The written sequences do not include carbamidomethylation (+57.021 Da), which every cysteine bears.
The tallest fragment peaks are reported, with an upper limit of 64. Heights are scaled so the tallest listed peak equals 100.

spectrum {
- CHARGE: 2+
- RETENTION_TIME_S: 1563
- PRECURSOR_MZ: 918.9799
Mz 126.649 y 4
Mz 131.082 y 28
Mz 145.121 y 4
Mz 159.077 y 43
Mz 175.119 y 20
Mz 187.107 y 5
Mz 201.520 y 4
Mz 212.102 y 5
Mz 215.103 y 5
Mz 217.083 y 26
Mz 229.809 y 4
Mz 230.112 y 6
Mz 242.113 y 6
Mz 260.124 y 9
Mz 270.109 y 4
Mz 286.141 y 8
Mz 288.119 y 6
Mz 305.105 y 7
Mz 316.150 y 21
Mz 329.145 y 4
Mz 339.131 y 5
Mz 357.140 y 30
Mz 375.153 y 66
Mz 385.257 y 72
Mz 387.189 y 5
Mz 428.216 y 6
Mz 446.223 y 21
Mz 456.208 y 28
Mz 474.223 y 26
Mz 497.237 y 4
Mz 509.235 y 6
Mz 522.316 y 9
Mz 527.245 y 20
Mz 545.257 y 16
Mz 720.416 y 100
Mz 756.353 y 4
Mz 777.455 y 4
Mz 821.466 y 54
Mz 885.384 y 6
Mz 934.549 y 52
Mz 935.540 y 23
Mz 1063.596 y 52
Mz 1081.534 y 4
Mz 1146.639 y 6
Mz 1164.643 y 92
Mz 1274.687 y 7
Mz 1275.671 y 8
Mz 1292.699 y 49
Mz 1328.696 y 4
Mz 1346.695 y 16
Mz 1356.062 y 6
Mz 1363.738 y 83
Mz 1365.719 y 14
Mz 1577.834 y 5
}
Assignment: SATDVAQTELTPTHPIR - 99%
Chemical formula: C78H129N23O28 | Theoretical neutral mass: 1835.9377 Da | Error: +4.1 ppm | Matched intensity: 88% | Cleavages seen: 13 of 16 | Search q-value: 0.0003
Identified fragments: y1 (175.119); y3 (385.257); y4 (522.316); y6 (720.416); y7 (821.466); y8 (934.549); y9 (1063.596); y10 (1164.643); y11 (1292.699); y12 (1363.738); y14 (1577.834); b2 (159.077); b3 (260.124); b4 (375.153); b5 (474.223); b6 (545.257); y10-H2O (1146.639); y11-H2O (1274.687); y11-NH3 (1275.671); b3-H2O (242.113); b4-H2O (357.140); b5-H2O (456.208); b6-H2O (527.245); b8-H2O (756.353); a2 (131.082); a5 (446.223); int. DV-CO (187.107); int. DV (215.103); int. TD (217.083); int. ATD-H2O (270.109); int. DVA (286.141); int. ATD (288.119); int. TDV (316.150); int. ATDV (387.189)

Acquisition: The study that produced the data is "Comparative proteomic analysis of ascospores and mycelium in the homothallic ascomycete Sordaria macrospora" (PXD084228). Species of origin: Sordaria macrospora. Recorded for this sample: genotype: wild type; medium: SWG medium. Proteolysis was carried out with trypsin. MS/MS on Q Exactive HF, fragmentation by HCD.